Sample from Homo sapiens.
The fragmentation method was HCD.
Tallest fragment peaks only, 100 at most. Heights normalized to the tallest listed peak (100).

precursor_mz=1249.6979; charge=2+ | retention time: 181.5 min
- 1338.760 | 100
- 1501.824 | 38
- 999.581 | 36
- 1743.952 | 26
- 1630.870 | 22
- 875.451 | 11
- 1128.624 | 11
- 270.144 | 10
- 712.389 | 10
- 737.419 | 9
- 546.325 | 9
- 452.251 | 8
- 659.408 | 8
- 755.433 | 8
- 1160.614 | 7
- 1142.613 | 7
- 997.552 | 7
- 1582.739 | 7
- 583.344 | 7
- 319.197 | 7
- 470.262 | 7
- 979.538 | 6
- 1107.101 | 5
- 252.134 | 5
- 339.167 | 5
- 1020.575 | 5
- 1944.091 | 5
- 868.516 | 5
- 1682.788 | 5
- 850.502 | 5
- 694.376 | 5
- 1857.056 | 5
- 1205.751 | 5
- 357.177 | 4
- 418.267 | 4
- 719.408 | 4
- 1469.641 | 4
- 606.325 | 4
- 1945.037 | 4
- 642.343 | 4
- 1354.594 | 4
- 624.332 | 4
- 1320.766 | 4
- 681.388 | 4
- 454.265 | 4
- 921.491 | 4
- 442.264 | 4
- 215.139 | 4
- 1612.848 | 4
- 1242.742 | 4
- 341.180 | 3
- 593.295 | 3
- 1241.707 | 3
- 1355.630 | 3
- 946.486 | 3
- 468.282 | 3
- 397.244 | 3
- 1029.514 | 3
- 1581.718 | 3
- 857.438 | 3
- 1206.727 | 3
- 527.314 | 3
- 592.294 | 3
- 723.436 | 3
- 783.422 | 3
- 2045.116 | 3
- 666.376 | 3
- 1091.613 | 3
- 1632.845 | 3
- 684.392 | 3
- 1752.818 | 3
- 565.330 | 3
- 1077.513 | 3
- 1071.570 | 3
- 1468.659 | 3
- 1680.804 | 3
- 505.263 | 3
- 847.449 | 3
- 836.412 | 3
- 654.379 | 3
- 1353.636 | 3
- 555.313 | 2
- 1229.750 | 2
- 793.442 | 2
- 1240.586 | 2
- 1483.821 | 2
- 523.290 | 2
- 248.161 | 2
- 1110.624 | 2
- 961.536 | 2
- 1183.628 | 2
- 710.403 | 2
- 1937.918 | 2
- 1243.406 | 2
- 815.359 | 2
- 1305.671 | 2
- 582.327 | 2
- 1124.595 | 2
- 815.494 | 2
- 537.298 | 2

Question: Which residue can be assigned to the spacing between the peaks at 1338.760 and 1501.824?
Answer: A residue mass of 163.063, that of tyrosine (Y), matches the observed gap of 163.064.

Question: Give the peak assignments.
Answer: 248.16 -> y2 +TK, 319.20 -> y3 +A, 418.27 -> y4 +V, 546.33 -> y6 +GA, 659.41 -> y7 +L, 815.49 -> y9 +GV, 999.58 -> y11 +PS, 1128.62 -> y12 +E, 1241.71 -> y13 +I, 1338.76 -> y14 +P, 1501.82 -> y15 +Y, 1630.87 -> y16 +E, 1743.95 -> y17 +L, 1857.06 -> y18 +I, 2045.12 -> y20 +TS, 1107.10 -> y22++ +PA, 1142.61 -> y23++ +A, 215.14 -> b2 +TL, 454.27 -> b5 +APA, 555.31 -> b6 +T, 642.34 -> b7 +S, 755.43 -> b8 +I, 868.52 -> b9 +L, 997.55 -> b10 +E, 1160.61 -> b11 +Y, 1110.62 -> y12-H2O, 1320.77 -> y14-H2O, 1483.82 -> y15-H2O, 1612.85 -> y16-H2O, 537.30 -> b6-H2O, 624.33 -> b7-H2O, 737.42 -> b8-H2O, 850.50 -> b9-H2O, 979.54 -> b10-H2O, 252.13 -> internal PAT-H2O, 270.14 -> internal PAT, 341.18 -> internal APAT, 357.18 -> internal PATS, 470.26 -> internal PATSI, 583.34 -> internal PATSIL

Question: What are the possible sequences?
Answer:
1) TLAPATSILEYPIEPSGVLGAVATK	very strong